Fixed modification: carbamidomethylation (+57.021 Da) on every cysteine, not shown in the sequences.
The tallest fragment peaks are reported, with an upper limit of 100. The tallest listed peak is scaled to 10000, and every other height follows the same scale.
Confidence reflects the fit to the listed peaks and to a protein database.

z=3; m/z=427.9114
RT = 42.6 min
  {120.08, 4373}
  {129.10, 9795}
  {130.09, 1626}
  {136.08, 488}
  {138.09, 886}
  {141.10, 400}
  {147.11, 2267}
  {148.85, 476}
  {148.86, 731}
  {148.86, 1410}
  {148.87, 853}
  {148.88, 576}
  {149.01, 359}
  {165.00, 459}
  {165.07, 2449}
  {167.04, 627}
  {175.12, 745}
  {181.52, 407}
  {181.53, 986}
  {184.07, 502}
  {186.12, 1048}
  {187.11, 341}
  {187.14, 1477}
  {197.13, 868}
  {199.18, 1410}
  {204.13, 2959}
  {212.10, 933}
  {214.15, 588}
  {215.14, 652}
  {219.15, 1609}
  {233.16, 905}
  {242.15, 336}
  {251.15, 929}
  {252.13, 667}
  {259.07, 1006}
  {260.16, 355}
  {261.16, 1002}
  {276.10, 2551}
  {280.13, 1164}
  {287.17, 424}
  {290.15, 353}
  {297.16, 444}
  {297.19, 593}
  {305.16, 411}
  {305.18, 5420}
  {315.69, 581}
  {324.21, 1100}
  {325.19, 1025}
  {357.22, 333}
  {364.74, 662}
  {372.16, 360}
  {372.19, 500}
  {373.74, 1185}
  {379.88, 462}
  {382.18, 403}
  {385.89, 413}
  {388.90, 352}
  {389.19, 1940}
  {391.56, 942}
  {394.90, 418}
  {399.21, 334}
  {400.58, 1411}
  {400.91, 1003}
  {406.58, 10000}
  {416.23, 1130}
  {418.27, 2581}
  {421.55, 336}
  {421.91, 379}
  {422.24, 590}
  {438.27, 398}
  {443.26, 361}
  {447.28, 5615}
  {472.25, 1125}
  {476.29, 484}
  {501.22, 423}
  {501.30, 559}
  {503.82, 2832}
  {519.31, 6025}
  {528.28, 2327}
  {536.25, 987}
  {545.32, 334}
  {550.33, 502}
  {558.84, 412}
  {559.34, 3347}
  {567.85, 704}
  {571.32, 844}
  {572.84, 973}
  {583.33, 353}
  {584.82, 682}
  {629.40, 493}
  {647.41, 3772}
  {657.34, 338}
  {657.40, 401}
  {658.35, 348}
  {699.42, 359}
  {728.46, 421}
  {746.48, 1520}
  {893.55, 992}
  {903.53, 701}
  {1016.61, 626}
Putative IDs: {"M[Oxidation]QIFVKTLTGK": 0.99}
Mods: oxidation on M1
Chemical formula: C58H100N14O16S
Theoretical neutral mass: 1280.7162 Da
Mass error: -3.0 ppm
Cleavages seen: 10 of 10
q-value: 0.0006
Fragment annotation:
147.11  y1
204.13  y2
305.18  y3
418.27  y4
519.31  y5
260.16  y5(2+)
647.41  y6
324.21  y6(2+)
746.48  y7
373.74  y7(2+)
893.55  y8
447.28  y8(2+)
503.82  y9(2+)
567.85  y10(2+)
276.10  b2
389.19  b3
536.25  b4
129.10  y1-H2O
130.09  y1-NH3
186.12  y2-H2O
187.11  y2-NH3
287.17  y3-H2O
501.30  y5-H2O
251.15  y5-H2O(2+)
629.40  y6-H2O
315.69  y6-NH3(2+)
728.46  y7-H2O
364.74  y7-H2O(2+)
438.27  y8-H2O(2+)
558.84  y10-H2O(2+)
559.34  y10-NH3(2+)
212.10  b2-CH4SO
259.07  b2-NH3
325.19  b3-CH4SO
372.16  b3-NH3
472.25  b4-CH4SO
571.32  b5-CH4SO
406.58  p-CH4SO(3+)
421.91  p-H2O(3+)
187.14  int. TL-CO
197.13  int. TL-H2O
214.15  int. QI-CO
215.14  int. TL
233.16  int. IF-CO
242.15  int. QI
261.16  int. IF
476.29  int. FVKT
120.08  immonium F
422.24  p-H2O(3+) 13C

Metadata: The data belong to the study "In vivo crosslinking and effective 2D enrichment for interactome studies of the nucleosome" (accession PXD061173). Sample species: Homo sapiens. The study improves an in vivo crosslinking mass spectrometry workflow using the azide-tagged crosslinker DSBSO, combining affinity enrichment on DBCO magnetic beads with size exclusion chromatography to map protein-protein interactions. Whole K562 cells or their nuclear extracts were crosslinked in replicates, and several SEC fractions per sample were analysed by LC-MS. Recorded for this sample: strain: K562; material: whole cells; treatment: in vivo crosslinking with DSBSO; dose: 2 mM DSBSO; extract: DBCO bead affinity enrichment of crosslinked peptides, size exclusion fractionation; fraction: SEC fraction 10. Peptides were generated by digestion with trypsin. The instrument in this experiment was Orbitrap Eclipse; ions were fragmented by HCD.